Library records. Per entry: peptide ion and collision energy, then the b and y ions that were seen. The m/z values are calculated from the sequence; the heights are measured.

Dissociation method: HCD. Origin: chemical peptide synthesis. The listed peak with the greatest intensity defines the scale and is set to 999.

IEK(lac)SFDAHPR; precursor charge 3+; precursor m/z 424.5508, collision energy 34
175.119 = 644 [y1]
205.119 = 66 [y3^2+]
240.638 = 63 [y4^2+]
243.134 = 126 [b2]
272.172 = 999 [y2]
298.151 = 33 [y5^2+]
371.685 = 62 [y6^2+]
409.231 = 212 [y3]
415.201 = 30 [y7^2+]
443.250 = 46 [b3]
480.268 = 626 [y4]
515.259 = 37 [y8^2+]
595.295 = 452 [y5]
742.363 = 318 [y6]
829.395 = 725 [y7]

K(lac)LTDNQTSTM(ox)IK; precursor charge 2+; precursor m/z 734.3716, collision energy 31
147.113 = 412 [y1]
260.197 = 260 [y2]
314.207 = 999 [b2]
407.232 = 79 [y3]
415.255 = 296 [b3]
508.280 = 80 [y4]
530.282 = 87 [b4]
595.312 = 158 [y5]
644.325 = 231 [b5]
696.360 = 660 [y6]
824.418 = 288 [y7]
938.461 = 325 [y8]
1053.488 = 342 [y9]
1154.536 = 806 [y10]
1267.620 = 148 [y11]

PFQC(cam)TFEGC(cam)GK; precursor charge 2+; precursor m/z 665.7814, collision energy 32
147.113 = 224 [y1]
204.134 = 382 [y2]
245.128 = 999 [b2]
364.165 = 348 [y3]
373.187 = 437 [b3]
421.186 = 699 [y4]
533.218 = 26 [b4]
543.721 = 55 [y9^2+]
550.229 = 423 [y5]
617.255 = 85 [y10^2+]
634.265 = 63 [b5]
697.297 = 277 [y6]
781.334 = 134 [b6]
798.345 = 525 [y7]
910.376 = 27 [b7]
958.376 = 685 [y8]
967.398 = 9 [b8]
1086.434 = 218 [y9]
1233.503 = 262 [y10]

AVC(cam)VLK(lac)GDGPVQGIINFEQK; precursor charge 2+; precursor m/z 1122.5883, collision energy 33
147.113 = 340 [y1]
171.113 = 388 [b2]
275.171 = 347 [y2]
404.214 = 202 [y3]
430.212 = 373 [b4]
551.282 = 379 [y4]
665.325 = 999 [y5]
743.412 = 141 [b6]
778.409 = 836 [y6]
800.433 = 186 [b7]
891.493 = 104 [y7]
948.515 = 693 [y8]
1076.573 = 248 [y9]
1329.716 = 475 [y12]
1501.765 = 394 [y14]
1701.881 = 148 [y15]
1814.965 = 91 [y16]

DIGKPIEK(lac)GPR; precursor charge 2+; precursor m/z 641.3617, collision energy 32
175.119 = 167 [y1]
229.118 = 90 [b2]
272.172 = 27 [y2]
286.140 = 54 [b3]
329.680 = 4 [y5^2+]
434.748 = 67 [y7^2+]
498.795 = 42 [y8^2+]
511.287 = 5 [b5]
527.306 = 63 [y9^2+]
529.309 = 34 [y4]
583.848 = 30 [y10^2+]
624.372 = 7 [b6]
658.352 = 40 [y5]
753.414 = 9 [b7]
771.436 = 49 [y6]
868.489 = 999 [y7]
953.530 = 6 [b8]
996.584 = 18 [y8]
1053.605 = 89 [y9]

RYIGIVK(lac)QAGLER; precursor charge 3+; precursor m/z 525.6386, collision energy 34
175.119 = 421 [y1]
304.162 = 91 [y2]
320.172 = 31 [b2]
337.185 = 9 [y6^2+]
417.246 = 64 [y3]
433.256 = 35 [b3]
437.243 = 83 [y7^2+]
451.777 = 33 [b7^2+]
474.267 = 710 [y4]
490.277 = 395 [b4]
545.304 = 999 [y5]
551.324 = 21 [b9^2+]
603.361 = 699 [b5]
673.363 = 937 [y6]
702.430 = 751 [b6]
873.479 = 431 [y7]
902.546 = 207 [b7]
972.547 = 113 [y8]
1030.604 = 43 [b8]
1158.663 = 15 [b10]

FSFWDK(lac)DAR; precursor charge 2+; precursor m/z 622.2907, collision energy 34
175.119 = 191 [y1]
235.108 = 179 [b2]
246.156 = 562 [y2]
361.183 = 95 [y3]
382.176 = 13 [b3]
431.706 = 57 [y6^2+]
505.241 = 20 [y7^2+]
535.235 = 11 [b8^2+]
561.299 = 406 [y4]
568.255 = 14 [b4]
676.326 = 864 [y5]
683.282 = 6 [b5]
862.405 = 999 [y6]
1009.474 = 519 [y7]
1096.506 = 406 [y8]

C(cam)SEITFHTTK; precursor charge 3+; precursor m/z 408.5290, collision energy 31
147.113 = 999 [y1]
243.637 = 104 [y4^2+]
248.070 = 62 [b2]
248.160 = 41 [y2]
317.171 = 70 [y5^2+]
349.208 = 114 [y3]
367.695 = 165 [y6^2+]
377.113 = 68 [b3]
424.237 = 169 [y7^2+]
486.267 = 216 [y4]
488.759 = 31 [y8^2+]
490.197 = 40 [b4]
532.275 = 29 [y9^2+]
539.237 = 13 [b9^2+]
591.244 = 25 [b5]
633.336 = 163 [y5]
734.383 = 247 [y6]
738.313 = 1 [b6]
847.467 = 74 [y7]
875.372 = 3 [b7]

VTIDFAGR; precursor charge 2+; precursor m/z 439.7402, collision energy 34
175.119 = 442 [y1]
201.123 = 326 [b2]
232.140 = 74 [y2]
283.140 = 25 [y5^2+]
303.178 = 123 [y3]
450.246 = 999 [y4]
565.273 = 947 [y5]
678.357 = 722 [y6]
779.405 = 480 [y7]

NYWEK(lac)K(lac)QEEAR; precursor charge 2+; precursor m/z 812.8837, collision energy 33
175.119 = 999 [y1]
246.156 = 167 [y2]
278.114 = 164 [b2]
375.199 = 88 [y3]
464.193 = 209 [b3]
504.241 = 96 [y4]
632.300 = 273 [y5]
832.416 = 383 [y6]
1032.532 = 515 [y7]
1161.575 = 558 [y8]
1347.654 = 454 [y9]

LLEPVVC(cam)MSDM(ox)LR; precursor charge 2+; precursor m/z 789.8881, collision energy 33
175.119 = 999 [y1]
227.175 = 310 [b2]
288.203 = 91 [y2]
356.218 = 54 [b3]
435.238 = 98 [y3]
637.297 = 84 [y5]
676.804 = 42 [y11^2+]
733.346 = 100 [y12^2+]
1223.558 = 93 [y10]

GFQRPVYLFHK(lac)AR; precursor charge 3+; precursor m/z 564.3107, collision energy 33
175.119 = 403 [y1]
205.097 = 98 [b2]
245.132 = 46 [b4^2+]
246.156 = 123 [y2]
292.169 = 660 [y4^2+]
343.193 = 79 [b6^2+]
365.703 = 205 [y5^2+]
422.245 = 61 [y6^2+]
424.724 = 107 [b7^2+]
446.272 = 510 [y3]
489.257 = 67 [b4]
583.331 = 999 [y4]
685.378 = 281 [b6]
730.399 = 720 [y5]
743.917 = 177 [y11^2+]
843.484 = 171 [y6]
848.441 = 661 [b7]
961.525 = 398 [b8]
1006.547 = 68 [y7]
1108.594 = 220 [b9]

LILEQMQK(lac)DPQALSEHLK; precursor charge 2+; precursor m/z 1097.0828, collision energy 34
147.113 = 42 [y1]
227.175 = 491 [b2]
260.197 = 43 [y2]
340.259 = 126 [b3]
397.256 = 225 [y3]
469.302 = 90 [b4]
526.298 = 71 [y4]
597.361 = 64 [b5]
613.330 = 251 [y5]
726.414 = 152 [y6]
728.401 = 44 [b6]
797.452 = 161 [y7]
856.460 = 18 [b7]
925.510 = 30 [y8]
1022.563 = 999 [y9]
1137.590 = 216 [y10]
1171.603 = 19 [b9]
1337.706 = 143 [y11]
1465.765 = 57 [y12]
1467.751 = 18 [b12]
1596.805 = 93 [y13]
1724.864 = 21 [y14]
1853.906 = 22 [y15]
1966.990 = 15 [y16]